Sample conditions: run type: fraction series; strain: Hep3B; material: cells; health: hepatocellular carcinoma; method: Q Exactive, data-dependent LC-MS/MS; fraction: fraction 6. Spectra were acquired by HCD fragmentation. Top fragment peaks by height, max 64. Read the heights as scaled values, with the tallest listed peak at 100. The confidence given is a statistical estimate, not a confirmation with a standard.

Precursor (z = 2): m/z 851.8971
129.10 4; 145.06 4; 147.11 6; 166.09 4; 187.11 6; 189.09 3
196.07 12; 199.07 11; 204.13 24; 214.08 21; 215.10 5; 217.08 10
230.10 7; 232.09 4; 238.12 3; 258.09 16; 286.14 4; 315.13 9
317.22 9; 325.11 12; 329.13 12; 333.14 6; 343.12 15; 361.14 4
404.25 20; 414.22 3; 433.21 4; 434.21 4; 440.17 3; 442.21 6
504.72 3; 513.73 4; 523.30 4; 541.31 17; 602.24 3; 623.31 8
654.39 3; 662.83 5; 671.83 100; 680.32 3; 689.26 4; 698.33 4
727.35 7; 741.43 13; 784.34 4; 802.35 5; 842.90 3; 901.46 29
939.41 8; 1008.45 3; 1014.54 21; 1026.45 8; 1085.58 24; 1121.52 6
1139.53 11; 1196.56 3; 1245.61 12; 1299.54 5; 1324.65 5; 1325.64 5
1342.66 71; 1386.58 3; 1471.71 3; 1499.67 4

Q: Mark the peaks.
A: 147.11 is y1 +K, 204.13 is y2 +G, 317.22 is y3 +I, 404.25 is y4 +S, 541.31 is y5 +H, 654.39 is y6 +L, 741.43 is y7 +S, 901.46 is y8 +C(+57.02), 1014.54 is y9 +L, 1085.58 is y10 +A, 1245.61 is y11 +C(+57.02), 623.31 is y11^2, 1342.66 is y12 +P, 671.83 is y12^2, 1471.71 is y13 +E, 145.06 is b2 +GS, 232.09 is b3 +S, 361.14 is b4 +E, 689.26 is b7 +PC(+57.02)A, 802.35 is b8 +L, 1299.54 is b12, 1386.58 is b13 +S, 1499.67 is b14 +I, 129.10 is y1-H2O, 187.11 is y2-NH3, 523.30 is y5-H2O, 1324.65 is y12-H2O, 1325.64 is y12-NH3, 662.83 is y12-H2O^2, 727.35 is y13-H2O^2, 214.08 is b3-H2O, 343.12 is b4-H2O, 333.14 is a4, 842.90 is parent-H2O^2, 189.09 is int SE-CO, 199.07 is int SE-H2O, 217.08 is int SE, 230.10 is int PC(+57.02)-CO, 258.09 is int PC(+57.02), 329.13 is int PC(+57.02)A, 442.21 is int PC(+57.02)AL, 602.24 is int PC(+57.02)ALC(+57.02)

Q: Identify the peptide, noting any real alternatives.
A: GSSEPC(+57.02)ALC(+57.02)SLHSIGK
Confidence: secure, 99%

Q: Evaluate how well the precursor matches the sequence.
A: theoretical_mz=851.8980; error=-1.1 ppm.

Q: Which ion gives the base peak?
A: You are looking at y12^2 at m/z 671.83, which corresponds to the last 12 residues (PCALCSLHSIGK), charge 2+.